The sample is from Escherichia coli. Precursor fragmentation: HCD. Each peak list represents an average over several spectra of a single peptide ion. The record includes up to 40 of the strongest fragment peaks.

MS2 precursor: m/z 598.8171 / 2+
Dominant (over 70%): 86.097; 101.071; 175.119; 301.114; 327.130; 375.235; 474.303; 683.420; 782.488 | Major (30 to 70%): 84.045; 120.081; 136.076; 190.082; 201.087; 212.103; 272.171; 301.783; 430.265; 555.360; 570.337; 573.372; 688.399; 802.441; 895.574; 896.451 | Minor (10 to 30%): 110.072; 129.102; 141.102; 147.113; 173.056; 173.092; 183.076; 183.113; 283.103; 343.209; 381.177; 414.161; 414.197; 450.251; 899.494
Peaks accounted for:
ion	m/z
y1	175.119
y3	375.235
y4	474.303
y5	573.372
y6	688.399
y7	802.441
y8	899.494
y8++	450.251
y5-H2O	555.360
a1	84.045
a2	183.113
internal PND	327.130
internal SPND	414.161
immonium L/I	86.097
Likeliest peptide: Q(-17.03)VSPNDVVSIR
Probability correct: 99%
Formula: C51H85N15O18; Monoisotopic mass: 1195.6197 Da; Intensity explained: 41%; Protein match: Small ribosomal subunit protein uS4 (rpsD, P0A7V8); Position in protein: 136-146; Protein's organism: Escherichia coli; Residues the ladder does not order: Q1-S3, S9-I10